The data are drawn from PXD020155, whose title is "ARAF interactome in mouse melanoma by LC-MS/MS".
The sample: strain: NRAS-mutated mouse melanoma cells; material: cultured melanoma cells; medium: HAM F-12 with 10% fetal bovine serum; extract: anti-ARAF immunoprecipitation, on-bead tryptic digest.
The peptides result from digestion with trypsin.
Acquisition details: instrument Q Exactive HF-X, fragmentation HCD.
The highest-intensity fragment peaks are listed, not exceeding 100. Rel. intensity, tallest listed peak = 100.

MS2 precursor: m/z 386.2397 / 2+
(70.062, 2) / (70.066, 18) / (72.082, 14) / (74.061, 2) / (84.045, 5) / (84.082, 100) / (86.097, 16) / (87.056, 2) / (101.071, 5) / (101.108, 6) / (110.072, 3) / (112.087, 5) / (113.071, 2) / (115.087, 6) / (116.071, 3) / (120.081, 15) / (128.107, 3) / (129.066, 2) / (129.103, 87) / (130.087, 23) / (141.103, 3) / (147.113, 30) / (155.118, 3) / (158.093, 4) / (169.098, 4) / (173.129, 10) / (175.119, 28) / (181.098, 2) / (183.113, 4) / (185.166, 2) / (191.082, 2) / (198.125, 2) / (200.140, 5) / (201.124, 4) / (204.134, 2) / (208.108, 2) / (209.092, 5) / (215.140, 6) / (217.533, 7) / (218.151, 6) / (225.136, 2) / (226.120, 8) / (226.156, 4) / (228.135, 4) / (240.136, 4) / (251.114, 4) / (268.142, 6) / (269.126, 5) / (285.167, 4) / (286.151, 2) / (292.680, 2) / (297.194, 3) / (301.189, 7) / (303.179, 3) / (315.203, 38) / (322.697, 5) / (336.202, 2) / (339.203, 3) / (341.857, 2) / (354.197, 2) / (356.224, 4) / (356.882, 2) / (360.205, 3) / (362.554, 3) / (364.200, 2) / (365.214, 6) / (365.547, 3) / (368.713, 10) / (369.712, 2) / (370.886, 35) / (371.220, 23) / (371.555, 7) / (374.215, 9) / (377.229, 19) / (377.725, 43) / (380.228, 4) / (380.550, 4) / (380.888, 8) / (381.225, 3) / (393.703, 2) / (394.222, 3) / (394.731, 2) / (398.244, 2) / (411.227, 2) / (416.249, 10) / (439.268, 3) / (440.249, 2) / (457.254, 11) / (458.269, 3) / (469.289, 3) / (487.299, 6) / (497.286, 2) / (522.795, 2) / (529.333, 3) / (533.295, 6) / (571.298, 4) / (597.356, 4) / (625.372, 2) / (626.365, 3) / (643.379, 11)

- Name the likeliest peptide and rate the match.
  KNITPAK (confidence 0.99)

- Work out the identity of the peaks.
  147.113 is y1, 218.151 is y2, 315.203 is y3, 416.249 is y4, 529.333 is y5, 643.379 is y6, 356.224 is b3, 625.372 is b6, 129.103 is y1-H2O, 130.087 is y1-NH3, 200.140 is y2-H2O, 201.124 is y2-NH3, 297.194 is y3-H2O, 398.244 is y4-H2O, 225.136 is b2-H2O, 226.120 is b2-NH3, 339.203 is b3-NH3, 439.268 is b4-H2O, 440.249 is b4-NH3, 101.108 is a1, 377.229 is prec-H2O(2+), 377.725 is prec-NH3(2+), 70.066 is Imm-P, 74.061 is Imm-T, 84.082 is Imm-K-NH3, 86.097 is Imm-L/I, 87.056 is Imm-N